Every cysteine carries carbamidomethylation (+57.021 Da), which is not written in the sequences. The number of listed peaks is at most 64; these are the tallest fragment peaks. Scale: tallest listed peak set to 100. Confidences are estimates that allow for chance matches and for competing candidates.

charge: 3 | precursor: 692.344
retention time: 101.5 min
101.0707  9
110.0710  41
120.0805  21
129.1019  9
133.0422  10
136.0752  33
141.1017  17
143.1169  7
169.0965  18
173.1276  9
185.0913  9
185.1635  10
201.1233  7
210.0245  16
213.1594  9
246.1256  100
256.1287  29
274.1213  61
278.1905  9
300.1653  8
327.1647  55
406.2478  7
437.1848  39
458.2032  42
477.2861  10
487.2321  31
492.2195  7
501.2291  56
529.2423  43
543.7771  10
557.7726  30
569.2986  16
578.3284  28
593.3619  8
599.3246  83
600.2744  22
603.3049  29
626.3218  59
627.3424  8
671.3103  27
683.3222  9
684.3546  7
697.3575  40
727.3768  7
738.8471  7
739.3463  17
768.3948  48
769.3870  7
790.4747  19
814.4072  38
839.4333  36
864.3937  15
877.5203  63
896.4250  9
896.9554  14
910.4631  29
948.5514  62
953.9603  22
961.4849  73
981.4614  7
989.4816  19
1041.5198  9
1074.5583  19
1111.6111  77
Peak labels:
  599.3246 y6
  300.1653 y6++
  727.3768 y7
  814.4072 y8
  961.4849 y9
  1074.5583 y10
  953.9603 y17++
  989.4816 y18++
  169.0965 b2
  864.3937 b8
  501.2291 b9++
  557.7726 b10++
  738.8471 b13++
  492.2195 b9-H2O++
  141.1017 a2
  256.1287 a3
  101.0707 imm Q
  110.0710 imm H
  120.0805 imm F
Peptide call: PADGLHSWHIFSQPQAGAR
ID confidence: fairly high
Runners-up: n/a
Formula: C93H135N29O26
Bonds covered: 8 of 18
Protein match: Rho guanine nucleotide exchange factor 17 (ARHGEF17, Q96PE2)

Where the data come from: The sample was obtained from Homo sapiens. Sample conditions: material: cultured cells; method: SILAC triplex (light, medium, heavy), Q Exactive HCD DDA; mixed cell types: embryonic stem cells, embryonic stem cell-derived MSC, bone marrow-derived MSC; extract: cytosolic protein fraction; fraction: 10. The peptides result from digestion with trypsin. Peptides were fragmented with HCD.